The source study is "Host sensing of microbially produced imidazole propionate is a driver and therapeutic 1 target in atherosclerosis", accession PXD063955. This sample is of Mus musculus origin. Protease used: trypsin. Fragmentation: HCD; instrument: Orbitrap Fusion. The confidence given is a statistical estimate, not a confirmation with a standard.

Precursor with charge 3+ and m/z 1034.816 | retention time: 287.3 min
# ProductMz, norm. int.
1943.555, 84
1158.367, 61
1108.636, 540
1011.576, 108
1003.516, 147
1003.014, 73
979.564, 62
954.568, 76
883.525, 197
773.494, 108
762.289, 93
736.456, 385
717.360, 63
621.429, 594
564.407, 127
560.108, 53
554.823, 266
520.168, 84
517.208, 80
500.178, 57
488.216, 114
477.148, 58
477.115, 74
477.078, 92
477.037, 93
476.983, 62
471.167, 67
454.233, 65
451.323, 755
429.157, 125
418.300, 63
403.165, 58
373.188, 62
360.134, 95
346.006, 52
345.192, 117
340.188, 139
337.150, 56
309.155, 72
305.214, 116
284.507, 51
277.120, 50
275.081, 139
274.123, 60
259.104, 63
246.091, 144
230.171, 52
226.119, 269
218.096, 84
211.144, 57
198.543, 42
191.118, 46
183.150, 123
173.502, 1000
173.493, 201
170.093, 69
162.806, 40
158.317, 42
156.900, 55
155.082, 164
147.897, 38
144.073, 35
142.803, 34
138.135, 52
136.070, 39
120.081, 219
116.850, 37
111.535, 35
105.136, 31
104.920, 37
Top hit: NMNC[Carbamidomethyl]IEMGGNPLENSGFEPGAFDGLK[TMTpro] (good)
Molecular formula: C126[13C]7H205N33[15N]2O44S3
Calculated monoisotopic mass: 3101.4217 Da
Share of listed intensity explained: 60%
Backbone bonds with an ion: 12 of 25
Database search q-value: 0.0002
Protein match: Biglycan (Bgn, P28653)
Location: 185-210
Measured neutral mass: 3101.426 Da
Residues whose order the peaks leave open: N1-M2, I5-E6, M7-E18
Peak assignments: 120.081 imm F, 155.082 PG internal, 183.150 PL-CO internal, 211.144 PL internal, 218.096 a2, 226.119 PGA internal, 246.091 b2, 259.104 NSG internal, 274.123 C[Carbamidomethyl]I internal, 275.081 NC[Carbamidomethyl] internal, 277.120 FE internal, 305.214 whole tag, 340.188 PLE internal, 360.134 b3, 373.188 PGAF internal, 403.165 C[Carbamidomethyl]IE internal, 451.323 y1, 454.233 NPLE internal, 488.216 PGAFD internal, 517.208 NC[Carbamidomethyl]IE internal, 520.168 b4, 554.823 y8++, 564.407 y2, 621.429 y3, 736.456 y4, 762.289 b6, 883.525 y5, 954.568 y6, 1011.576 y7, 1108.636 y8